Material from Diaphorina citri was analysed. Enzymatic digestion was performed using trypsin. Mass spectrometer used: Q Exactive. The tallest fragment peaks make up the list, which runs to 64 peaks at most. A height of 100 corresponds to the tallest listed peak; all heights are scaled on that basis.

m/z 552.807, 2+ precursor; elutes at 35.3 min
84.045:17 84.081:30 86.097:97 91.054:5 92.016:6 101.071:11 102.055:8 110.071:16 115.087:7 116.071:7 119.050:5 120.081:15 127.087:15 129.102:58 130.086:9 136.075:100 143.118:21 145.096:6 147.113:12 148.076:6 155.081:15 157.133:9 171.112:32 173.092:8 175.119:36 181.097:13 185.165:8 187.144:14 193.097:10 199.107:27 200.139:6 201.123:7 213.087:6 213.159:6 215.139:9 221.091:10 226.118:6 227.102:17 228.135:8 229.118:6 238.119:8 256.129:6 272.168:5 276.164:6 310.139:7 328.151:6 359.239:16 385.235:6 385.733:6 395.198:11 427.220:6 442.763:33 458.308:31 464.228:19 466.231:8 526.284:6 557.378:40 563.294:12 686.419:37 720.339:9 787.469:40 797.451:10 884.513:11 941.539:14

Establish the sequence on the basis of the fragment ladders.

The 2+ precursor at m/z 552.807 corresponds to a neutral mass of 1103.599 Da.

y series, C-terminal residue first, counted from water plus a proton (19.018):
y1 175.119: +156.101 = R
y3 359.239: +184.120 = a gap that fits A + L/I (order open)
y4 458.308: +99.069 = V
y5 557.378: +99.070 = V
y6 686.419: +129.041 = E
y7 787.469: +101.050 = T
y8 884.513: +97.044 = P
y9 941.539: +57.026 = G
The gap from the last y ion to the whole peptide (MH+) is 163.07, which corresponds to Y

Putting the steps together: YGPTEVV(184.120 Da)R. This is not a full sequence.

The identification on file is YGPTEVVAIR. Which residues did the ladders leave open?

AI accounts for the 184.120 gap (calc. 184.121).
Calculated mass 1103.598 Da; observed 1103.599 Da.

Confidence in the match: secure
Fragment assignments: 84.045 E-18 immonium, 86.097 L/I immonium, 102.055 E immonium, 127.087 internal GP-28, 136.075 Y immonium, 143.118 internal VA-28, 155.081 internal GP, 171.112 internal VA, 175.119 y1, 181.097 internal PT-18, 193.097 a2, 199.107 internal PT, 201.123 internal EV-28, 221.091 b2, 229.118 internal EV, 238.119 internal GPT-18, 256.129 internal GPT, 310.139 internal PTE-18, 328.151 internal PTE, 359.239 y3, 385.235 y7-18^2, 427.220 internal PTEV, 442.763 y8^2, 458.308 y4, 526.284 internal PTEVV, 557.378 y5, 686.419 y6, 787.469 y7, 884.513 y8, 941.539 y9